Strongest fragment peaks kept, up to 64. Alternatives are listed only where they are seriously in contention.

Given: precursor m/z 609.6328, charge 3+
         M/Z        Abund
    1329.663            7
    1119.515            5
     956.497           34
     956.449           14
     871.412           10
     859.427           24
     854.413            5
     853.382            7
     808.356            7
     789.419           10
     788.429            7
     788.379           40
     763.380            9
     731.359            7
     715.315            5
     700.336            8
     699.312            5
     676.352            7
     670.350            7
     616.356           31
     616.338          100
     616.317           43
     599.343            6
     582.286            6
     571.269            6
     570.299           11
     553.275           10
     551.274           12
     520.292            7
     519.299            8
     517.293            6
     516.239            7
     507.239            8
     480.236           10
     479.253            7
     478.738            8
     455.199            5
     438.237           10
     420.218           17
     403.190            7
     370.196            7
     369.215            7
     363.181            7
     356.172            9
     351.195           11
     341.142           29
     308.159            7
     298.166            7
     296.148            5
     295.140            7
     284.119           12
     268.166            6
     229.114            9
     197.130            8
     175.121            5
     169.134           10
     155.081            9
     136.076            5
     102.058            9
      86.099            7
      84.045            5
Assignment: ATEPVATSNPAGDPVGSTR
P(correct): 99%
Theoretical neutral mass: 1825.8806 Da
Matched intensity: 54%
Bonds covered: 11 of 18
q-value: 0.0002
Protein: Inverted formin-2 (INF2, Q27J81)
Location: 1010-1028
Precursor neutral mass: 1825.877 Da
Peak identities:
y_6 616.338
y_8 788.379
y_10 956.497
int(PAGD) 341.142
y_9 859.427
y_4 420.218
b_3-H2O 284.119
b_6-H2O 551.274
b_5-H2O 480.236
int(PV-CO) 169.134
b_9 871.412
b_2-H2O 155.081
y_16++ 763.380
int(PV) 197.130
y_10++ 478.738
y_5 519.299
int(PVAT) 369.215
b_7 670.350
y_7 731.359
y_4-NH3 403.190
y_14 1329.663
int(PVA) 268.166
imm(E-H2O) 84.045
y_1 175.121

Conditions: The sample under study is from Homo sapiens. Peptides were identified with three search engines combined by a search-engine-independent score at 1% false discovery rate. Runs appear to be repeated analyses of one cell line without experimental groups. The sample was digested using trypsin. Which instrument? TripleTOF 5600.